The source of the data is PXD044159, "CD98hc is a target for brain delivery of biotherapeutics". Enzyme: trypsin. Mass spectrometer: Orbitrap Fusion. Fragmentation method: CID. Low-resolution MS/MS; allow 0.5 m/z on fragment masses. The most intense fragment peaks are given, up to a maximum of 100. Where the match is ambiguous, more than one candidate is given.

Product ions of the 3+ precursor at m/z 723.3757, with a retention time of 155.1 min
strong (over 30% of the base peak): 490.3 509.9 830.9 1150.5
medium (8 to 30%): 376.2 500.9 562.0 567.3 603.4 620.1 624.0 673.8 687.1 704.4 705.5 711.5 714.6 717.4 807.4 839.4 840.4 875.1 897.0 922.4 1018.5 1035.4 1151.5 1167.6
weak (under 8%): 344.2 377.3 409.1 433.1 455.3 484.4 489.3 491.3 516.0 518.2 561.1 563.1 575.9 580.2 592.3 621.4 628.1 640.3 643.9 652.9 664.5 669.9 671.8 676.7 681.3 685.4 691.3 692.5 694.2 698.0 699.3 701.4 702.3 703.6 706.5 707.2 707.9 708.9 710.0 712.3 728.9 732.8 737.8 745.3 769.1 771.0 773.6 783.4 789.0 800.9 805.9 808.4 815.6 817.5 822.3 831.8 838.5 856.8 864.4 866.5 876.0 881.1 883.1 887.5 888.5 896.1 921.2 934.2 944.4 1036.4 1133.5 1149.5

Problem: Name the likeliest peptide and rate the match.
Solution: [+229.1629]-FMADIDLDPGC[+57.0215]TLNK[+229.1629]
Confidence: confident, 99%

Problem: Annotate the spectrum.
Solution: 376.2 [y1], 490.3 [y2], 603.4 [y3], 704.4 [y4], 864.4 [y5], 1018.5 [y7], 509.9 [y7^2], 1133.5 [y8], 567.3 [y8^2], 624.0 [y9^2], 681.3 [y10^2], 737.8 [y11^2], 830.9 [y13^2], 807.4 [b5], 922.4 [b6], 1035.4 [b7], 1150.5 [b8], 897.0 [b14^2], 500.9 [y7-H2O^2], 717.4 [precursor-H2O^3], 491.3 [y2+i], 808.4 [b5+i], 1036.4 [b7+i], 1151.5 [b8+i]